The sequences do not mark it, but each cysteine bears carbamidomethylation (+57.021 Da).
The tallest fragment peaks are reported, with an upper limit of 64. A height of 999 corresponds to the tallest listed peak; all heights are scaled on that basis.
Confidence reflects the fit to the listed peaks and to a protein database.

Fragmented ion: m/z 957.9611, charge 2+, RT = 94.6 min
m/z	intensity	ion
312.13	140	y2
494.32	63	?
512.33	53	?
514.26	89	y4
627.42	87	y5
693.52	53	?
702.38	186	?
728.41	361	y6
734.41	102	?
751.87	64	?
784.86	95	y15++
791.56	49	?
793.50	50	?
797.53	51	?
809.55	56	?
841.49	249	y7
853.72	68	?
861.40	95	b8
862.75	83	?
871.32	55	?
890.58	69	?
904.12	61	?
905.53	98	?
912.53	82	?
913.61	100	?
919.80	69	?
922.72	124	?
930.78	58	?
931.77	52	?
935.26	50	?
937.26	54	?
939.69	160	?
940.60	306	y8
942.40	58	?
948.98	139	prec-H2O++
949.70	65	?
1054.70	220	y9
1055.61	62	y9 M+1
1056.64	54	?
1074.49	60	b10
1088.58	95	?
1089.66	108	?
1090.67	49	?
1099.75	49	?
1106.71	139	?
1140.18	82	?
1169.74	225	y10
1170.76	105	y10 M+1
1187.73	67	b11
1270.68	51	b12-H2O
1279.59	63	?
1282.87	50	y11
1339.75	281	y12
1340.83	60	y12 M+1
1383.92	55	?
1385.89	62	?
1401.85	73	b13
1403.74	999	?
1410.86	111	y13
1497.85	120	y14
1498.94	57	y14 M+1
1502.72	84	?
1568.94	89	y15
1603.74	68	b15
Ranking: {"WCASAGLDNVITLSDHR": "99%"}
PTMs: only the fixed ones
Molecular formula: C81H127N25O27S
Calculated mass: 1913.9054 Da
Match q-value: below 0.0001
Protein: Thiol peroxidase (tpx, P66954)
Neutral mass: 1913.908 Da
Residues the ladder does not order: W1-C2, S14-D15, H16-R17

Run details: Sample source (organism): Staphylococcus aureus subsp. aureus str. Newman. The proteins had been digested by trypsin. Precursors were fragmented using CID. Fragment m/z values are accurate only to about 0.5.